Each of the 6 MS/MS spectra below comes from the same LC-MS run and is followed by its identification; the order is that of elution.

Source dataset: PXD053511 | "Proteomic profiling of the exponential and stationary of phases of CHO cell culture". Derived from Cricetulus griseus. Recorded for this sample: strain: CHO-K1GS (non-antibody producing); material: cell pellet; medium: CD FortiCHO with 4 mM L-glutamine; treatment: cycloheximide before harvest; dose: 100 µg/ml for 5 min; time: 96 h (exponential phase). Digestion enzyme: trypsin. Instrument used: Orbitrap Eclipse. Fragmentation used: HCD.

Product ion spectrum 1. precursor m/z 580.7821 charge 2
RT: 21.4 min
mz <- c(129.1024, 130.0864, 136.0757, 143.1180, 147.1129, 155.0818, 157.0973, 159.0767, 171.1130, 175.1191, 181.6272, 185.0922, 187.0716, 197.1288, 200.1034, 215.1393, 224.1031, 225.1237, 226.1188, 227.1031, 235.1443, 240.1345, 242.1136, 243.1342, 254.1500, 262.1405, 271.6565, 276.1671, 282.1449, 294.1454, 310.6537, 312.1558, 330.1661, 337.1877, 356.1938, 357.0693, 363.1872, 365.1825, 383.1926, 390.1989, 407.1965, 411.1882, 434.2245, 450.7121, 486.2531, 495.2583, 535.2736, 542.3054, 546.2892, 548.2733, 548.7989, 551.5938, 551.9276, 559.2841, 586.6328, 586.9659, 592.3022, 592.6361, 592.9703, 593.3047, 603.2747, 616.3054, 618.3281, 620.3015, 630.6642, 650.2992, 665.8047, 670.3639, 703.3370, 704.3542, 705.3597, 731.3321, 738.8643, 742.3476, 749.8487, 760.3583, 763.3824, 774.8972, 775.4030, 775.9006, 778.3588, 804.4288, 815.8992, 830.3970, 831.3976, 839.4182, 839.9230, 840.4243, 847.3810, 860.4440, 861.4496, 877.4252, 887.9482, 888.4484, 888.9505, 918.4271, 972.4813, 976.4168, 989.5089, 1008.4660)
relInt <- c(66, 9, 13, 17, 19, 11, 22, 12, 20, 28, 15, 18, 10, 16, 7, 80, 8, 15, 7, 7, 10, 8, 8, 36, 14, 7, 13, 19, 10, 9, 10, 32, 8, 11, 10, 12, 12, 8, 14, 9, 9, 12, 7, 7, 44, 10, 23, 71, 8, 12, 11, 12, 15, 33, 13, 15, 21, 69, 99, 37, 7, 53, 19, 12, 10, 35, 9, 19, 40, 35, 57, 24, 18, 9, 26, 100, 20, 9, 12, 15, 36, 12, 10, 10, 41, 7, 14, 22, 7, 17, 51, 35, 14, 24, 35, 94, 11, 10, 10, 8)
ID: ELSAGSGPGETR
Confidence in the match: near certain, 99%
Backbone bonds with an ion: 8 of 11
Measured neutral mass: 1159.550 Da
Order not shown by the fragments: E1-L2, P8-E10
Fragment assignments:
175.1191,y1
276.1671,y2
559.2841,y5
616.3054,y6
703.3370,y7
760.3583,y8
831.3976,y9
918.4271,y10
243.1342,b2
330.1661,b3
742.3476,y8-H2O
407.1965,y9-H2O(2+)
450.7121,y10-H2O(2+)
225.1237,b2-H2O
312.1558,b3-H2O
383.1926,b4-H2O
215.1393,a2
224.1031,int SGP-H2O
242.1136,int SGP
Probably co-isolated: SKGESNQMNLDTASEK (3+), giving y1 147.1129, y3 363.1872, y4 434.2245, y5 535.2736, b6 603.2747, y6 650.2992, b7 731.3321, y7 763.3824, y8 877.4252, b9 976.4168, y9 1008.4660

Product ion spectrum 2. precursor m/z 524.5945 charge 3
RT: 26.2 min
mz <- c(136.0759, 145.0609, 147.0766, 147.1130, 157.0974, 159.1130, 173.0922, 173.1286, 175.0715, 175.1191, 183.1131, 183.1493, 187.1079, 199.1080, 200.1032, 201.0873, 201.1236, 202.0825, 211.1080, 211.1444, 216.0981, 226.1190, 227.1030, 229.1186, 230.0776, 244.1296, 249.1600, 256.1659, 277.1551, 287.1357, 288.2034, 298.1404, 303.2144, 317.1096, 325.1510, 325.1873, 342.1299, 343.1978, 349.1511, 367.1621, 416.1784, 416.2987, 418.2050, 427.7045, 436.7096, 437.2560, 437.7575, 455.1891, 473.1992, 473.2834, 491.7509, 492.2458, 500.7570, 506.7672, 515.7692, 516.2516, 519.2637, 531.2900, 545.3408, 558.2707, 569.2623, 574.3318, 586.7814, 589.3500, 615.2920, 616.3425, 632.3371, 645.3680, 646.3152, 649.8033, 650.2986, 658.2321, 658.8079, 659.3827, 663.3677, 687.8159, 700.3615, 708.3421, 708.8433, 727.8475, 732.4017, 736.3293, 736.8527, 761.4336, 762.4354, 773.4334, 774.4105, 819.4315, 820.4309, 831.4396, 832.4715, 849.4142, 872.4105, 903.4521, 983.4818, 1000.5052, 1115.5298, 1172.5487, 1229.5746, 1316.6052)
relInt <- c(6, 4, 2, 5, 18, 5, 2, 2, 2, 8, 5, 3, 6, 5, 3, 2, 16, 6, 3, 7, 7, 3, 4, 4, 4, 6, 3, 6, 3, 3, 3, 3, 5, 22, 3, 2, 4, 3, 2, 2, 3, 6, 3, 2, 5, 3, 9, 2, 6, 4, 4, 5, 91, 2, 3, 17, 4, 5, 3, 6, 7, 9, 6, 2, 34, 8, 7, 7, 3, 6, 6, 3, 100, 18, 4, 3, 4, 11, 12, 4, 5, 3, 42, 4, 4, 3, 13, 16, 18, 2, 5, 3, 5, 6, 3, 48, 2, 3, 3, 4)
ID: VGVSGGDPEDNEIRK
Confidence in the match: near certain, 99%
Backbone bonds with an ion: 14 of 14
Measured neutral mass: 1570.762 Da
Order not shown by the fragments: none
Fragment assignments:
147.1130,y1
303.2144,y2
416.2987,y3
545.3408,y4
659.3827,y5
774.4105,y6
903.4521,y7
1000.5052,y8
500.7570,y8(2+)
1115.5298,y9
558.2707,y9(2+)
1172.5487,y10
586.7814,y10(2+)
1229.5746,y11
615.2920,y11(2+)
1316.6052,y12
658.8079,y12(2+)
708.3421,y13(2+)
736.8527,y14(2+)
157.0974,b2
256.1659,b3
343.1978,b4
983.4818,y8-NH3
491.7509,y8-H2O(2+)
492.2458,y8-NH3(2+)
649.8033,y12-H2O(2+)
650.2986,y12-NH3(2+)
727.8475,y14-H2O(2+)
325.1873,b4-H2O
145.0609,int SG
159.1130,int VS-CO
187.1079,int VS
199.1080,int PE-CO
202.0825,int SGG
226.1190,int GVS-H2O
227.1030,int PE
230.0776,int DN
244.1296,int GVS
317.1096,int SGGD
342.1299,int DPE
708.8433,y13(2+) isotope
Probably co-isolated: EVSSATNALR (2+), giving y1 175.1191, b2 229.1186, y2 288.2034, y4 473.2834, y5 574.3318, y6 645.3680, y7 732.4017, y8 819.4315

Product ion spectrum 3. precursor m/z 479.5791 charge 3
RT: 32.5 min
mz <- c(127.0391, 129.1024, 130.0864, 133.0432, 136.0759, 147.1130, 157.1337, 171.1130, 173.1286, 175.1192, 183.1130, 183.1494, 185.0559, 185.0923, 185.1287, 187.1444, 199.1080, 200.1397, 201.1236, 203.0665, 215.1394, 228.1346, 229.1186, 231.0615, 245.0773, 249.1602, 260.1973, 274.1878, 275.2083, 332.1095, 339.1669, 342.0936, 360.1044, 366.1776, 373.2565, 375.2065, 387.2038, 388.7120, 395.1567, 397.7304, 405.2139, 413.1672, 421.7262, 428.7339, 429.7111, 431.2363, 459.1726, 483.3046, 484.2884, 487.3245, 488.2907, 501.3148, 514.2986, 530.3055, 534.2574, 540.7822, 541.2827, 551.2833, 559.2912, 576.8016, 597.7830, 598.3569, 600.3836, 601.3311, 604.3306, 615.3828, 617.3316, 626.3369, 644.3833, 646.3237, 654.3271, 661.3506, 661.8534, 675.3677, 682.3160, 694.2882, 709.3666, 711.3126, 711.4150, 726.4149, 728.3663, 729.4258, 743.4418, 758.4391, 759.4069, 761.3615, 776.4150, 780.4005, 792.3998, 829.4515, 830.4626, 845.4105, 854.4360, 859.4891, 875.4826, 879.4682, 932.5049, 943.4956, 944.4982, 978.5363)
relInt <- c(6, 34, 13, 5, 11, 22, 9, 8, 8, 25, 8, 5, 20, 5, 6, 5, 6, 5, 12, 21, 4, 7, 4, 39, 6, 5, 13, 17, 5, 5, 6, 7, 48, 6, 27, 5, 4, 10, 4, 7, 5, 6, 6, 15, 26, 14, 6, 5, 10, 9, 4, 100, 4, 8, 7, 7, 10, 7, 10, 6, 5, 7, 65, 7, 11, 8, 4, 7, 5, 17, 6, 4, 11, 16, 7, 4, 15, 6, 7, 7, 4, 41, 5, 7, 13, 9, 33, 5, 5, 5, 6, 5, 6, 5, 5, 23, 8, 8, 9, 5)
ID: KFEEC[+57.0215]QQNILK
Confidence in the match: very likely, 90%
Backbone bonds with an ion: 8 of 10
Measured neutral mass: 1435.715 Da
Order not shown by the fragments: K1-E3
Fragment assignments:
147.1130,y1
260.1973,y2
187.1444,y3(2+)
487.3245,y4
615.3828,y5
743.4418,y6
405.2139,b3
534.2574,b4
694.2882,b5
129.1024,y1-H2O
130.0864,y1-NH3
598.3569,y5-NH3
726.4149,y6-NH3
387.2038,b3-H2O
133.0432,immonium C(cam)
Probably co-isolated: DDEVQVVR (2+), giving y1 175.1192, b2 231.0615, y2 274.1878, b3 360.1044, y3 373.2565, b4 459.1726, y4 501.3148, y5 600.3836, y6 729.4258

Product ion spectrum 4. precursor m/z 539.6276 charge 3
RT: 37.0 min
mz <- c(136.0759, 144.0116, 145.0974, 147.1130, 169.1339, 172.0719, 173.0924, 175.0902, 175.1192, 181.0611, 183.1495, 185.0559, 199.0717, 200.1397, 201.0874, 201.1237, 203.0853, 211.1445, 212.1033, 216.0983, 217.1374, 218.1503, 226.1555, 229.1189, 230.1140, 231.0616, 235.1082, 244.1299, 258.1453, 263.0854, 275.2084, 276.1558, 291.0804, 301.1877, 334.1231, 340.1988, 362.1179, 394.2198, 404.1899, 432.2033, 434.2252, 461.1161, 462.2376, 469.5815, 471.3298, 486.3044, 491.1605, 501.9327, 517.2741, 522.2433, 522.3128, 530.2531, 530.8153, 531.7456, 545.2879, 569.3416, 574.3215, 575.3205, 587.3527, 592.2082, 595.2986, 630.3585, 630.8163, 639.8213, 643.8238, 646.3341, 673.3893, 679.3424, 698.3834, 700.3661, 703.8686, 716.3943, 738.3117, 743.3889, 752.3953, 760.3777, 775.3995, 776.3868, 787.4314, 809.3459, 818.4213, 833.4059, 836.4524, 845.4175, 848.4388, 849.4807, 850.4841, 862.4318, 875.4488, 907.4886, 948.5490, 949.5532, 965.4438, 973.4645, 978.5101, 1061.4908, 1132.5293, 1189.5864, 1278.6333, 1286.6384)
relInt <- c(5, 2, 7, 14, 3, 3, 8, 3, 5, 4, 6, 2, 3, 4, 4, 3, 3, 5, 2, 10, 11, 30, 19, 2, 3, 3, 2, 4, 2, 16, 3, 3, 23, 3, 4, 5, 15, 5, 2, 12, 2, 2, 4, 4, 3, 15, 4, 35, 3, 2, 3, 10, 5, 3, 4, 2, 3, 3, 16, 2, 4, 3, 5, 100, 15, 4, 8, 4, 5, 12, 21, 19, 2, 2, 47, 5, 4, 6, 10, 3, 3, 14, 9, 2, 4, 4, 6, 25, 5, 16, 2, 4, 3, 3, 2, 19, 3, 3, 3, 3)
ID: IPKPSRDELFTDAK
Confidence in the match: very likely, 90%
Backbone bonds with an ion: 6 of 13
From protein: Carnitine O-palmitoyltransferase 2, mitochondrial (Cpt2, G3GTN3)
Measured neutral mass: 1615.861 Da
Order not shown by the fragments: P4-F10, T11-D12
Fragment assignments:
147.1130,y1
218.1503,y2
434.2252,y4
1278.6333,y11
639.8213,y11(2+)
703.8686,y12(2+)
469.5815,y12(3+)
752.3953,y13(2+)
501.9327,y13(3+)
211.1445,b2
700.3661,b12(2+)
200.1397,y2-H2O
201.1237,y2-NH3
630.8163,y11-H2O(2+)
743.3889,y13-H2O(2+)
183.1495,a2
Probably co-isolated: TAAYVNAIEK (2+), giving b2 173.0924, b3 244.1299, y2 276.1558, y5 574.3215, y6 673.3893, y7 836.4524, y8 907.4886

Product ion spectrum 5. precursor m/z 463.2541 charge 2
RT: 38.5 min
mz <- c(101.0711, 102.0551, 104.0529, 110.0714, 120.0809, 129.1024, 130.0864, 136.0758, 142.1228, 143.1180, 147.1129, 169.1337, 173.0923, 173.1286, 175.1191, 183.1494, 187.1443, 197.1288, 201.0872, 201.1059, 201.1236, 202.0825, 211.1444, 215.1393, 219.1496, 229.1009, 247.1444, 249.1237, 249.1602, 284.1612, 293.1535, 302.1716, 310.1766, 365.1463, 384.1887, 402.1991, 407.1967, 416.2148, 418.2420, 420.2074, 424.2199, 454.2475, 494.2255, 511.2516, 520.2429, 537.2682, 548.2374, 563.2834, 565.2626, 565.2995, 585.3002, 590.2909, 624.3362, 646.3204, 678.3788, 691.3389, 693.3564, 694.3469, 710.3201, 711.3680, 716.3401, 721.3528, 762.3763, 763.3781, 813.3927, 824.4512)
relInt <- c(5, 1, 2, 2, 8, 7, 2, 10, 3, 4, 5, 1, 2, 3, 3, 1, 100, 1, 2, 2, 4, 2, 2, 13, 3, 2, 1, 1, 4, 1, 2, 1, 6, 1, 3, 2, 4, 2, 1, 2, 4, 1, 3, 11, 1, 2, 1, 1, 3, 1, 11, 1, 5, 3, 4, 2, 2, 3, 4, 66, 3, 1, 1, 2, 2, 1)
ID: TISLSNYK
Confidence in the match: near certain, 99%
Backbone bonds with an ion: 7 of 7
Measured neutral mass: 924.494 Da
Order not shown by the fragments: none
Fragment assignments:
147.1129,y1
310.1766,y2
424.2199,y3
511.2516,y4
624.3362,y5
711.3680,y6
824.4512,y7
215.1393,b2
302.1716,b3
129.1024,y1-H2O
130.0864,y1-NH3
293.1535,y2-NH3
407.1967,y3-NH3
494.2255,y4-NH3
693.3564,y6-H2O
694.3469,y6-NH3
197.1288,b2-H2O
284.1612,b3-H2O
187.1443,a2
454.2475,parent-H2O(2+)
173.1286,int IS-CO
201.1236,int IS
202.0825,int SN
365.1463,int SNY
402.1991,int SLSN
136.0758,immonium Y

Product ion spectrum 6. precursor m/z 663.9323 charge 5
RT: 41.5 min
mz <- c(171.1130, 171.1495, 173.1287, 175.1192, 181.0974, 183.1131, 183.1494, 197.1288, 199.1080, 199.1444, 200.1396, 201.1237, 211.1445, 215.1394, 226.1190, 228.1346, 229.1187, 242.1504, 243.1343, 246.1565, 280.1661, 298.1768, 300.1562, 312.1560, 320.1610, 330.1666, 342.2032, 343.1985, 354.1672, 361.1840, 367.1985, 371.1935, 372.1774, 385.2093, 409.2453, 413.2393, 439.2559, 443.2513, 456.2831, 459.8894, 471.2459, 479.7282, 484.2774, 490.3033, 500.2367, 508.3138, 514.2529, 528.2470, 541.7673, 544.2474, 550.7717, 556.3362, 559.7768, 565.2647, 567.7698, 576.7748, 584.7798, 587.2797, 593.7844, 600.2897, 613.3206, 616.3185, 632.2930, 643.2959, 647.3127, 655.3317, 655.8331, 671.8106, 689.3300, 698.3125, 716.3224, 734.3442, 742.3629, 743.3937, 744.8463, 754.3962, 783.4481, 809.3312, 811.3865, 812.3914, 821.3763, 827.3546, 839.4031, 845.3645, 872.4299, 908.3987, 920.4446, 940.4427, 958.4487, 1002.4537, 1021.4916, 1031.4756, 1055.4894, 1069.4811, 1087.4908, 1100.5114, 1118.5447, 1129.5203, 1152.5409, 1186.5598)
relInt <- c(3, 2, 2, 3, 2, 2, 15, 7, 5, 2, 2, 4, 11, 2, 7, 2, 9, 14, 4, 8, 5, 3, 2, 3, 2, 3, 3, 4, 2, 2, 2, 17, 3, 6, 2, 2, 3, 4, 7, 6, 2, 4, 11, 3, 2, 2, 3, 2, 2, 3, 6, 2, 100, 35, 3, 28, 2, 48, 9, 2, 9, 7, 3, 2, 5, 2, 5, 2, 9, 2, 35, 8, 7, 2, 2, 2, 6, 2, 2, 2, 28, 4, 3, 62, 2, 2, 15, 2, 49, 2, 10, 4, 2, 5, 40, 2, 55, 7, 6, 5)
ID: VTELIESLNQKPQSAGDQPQPTDTSHTTHR
Confidence in the match: very likely, 90%
Backbone bonds with an ion: 8 of 29
From protein: DnaJ homolog subfamily B member 12 isoform X2 (Dnajb12, A0A9J7EWE0)
Measured neutral mass: 3314.625 Da
Order not shown by the fragments: V1-T2, E6-Q18, P19-Q20, T22-H29
Fragment assignments:
175.1192,y1
1055.4894,y9
528.2470,y9(2+)
1152.5409,y10
576.7748,y10(2+)
689.3300,y12(2+)
459.8894,y12(3+)
201.1237,b2
330.1666,b3
443.2513,b4
556.3362,b5
567.7698,y10-H2O(2+)
632.2930,y11-NH3(2+)
744.8463,y13-NH3(2+)
183.1131,b2-H2O
312.1560,b3-H2O
754.3962,b7-H2O
173.1287,a2
Probably co-isolated: AAVELEEPEDAR (2+), giving b3 242.1504, y2 246.1565, y3 361.1840, b4 371.1935, b5 484.2774, y5 587.2797, b6 613.3206, y6 716.3224, b7 742.3629, y7 845.3645, y8 958.4487, y9 1087.4908, y10 1186.5598